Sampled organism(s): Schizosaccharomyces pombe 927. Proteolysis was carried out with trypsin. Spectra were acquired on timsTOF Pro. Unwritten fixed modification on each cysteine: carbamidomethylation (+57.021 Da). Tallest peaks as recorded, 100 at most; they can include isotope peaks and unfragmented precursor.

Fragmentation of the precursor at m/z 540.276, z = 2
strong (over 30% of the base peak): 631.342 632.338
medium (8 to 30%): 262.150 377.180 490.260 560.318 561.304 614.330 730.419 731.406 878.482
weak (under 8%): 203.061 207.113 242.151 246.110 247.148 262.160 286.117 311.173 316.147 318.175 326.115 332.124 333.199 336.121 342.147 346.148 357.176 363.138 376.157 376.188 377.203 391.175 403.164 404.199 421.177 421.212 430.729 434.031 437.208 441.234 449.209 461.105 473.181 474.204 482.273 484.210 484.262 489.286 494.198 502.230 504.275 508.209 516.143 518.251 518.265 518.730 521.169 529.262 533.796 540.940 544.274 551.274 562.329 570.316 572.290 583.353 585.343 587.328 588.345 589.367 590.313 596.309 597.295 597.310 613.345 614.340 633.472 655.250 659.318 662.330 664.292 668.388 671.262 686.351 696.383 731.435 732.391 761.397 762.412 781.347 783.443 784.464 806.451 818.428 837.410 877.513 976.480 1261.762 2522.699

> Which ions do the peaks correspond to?
y2 = 262.150, y3 = 376.188, y4 = 489.286, y5 = 560.318, y6 = 631.342, y7 = 730.419, b4 = 449.209, y6-H2O = 613.345, y6-NH3 = 614.330, y8-NH3++ = 430.729, b3-H2O = 332.124, b5-H2O = 502.230, b7-H2O = 686.351, internal VAA = 242.151

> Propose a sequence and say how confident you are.
DSFVAALNSR - 0.99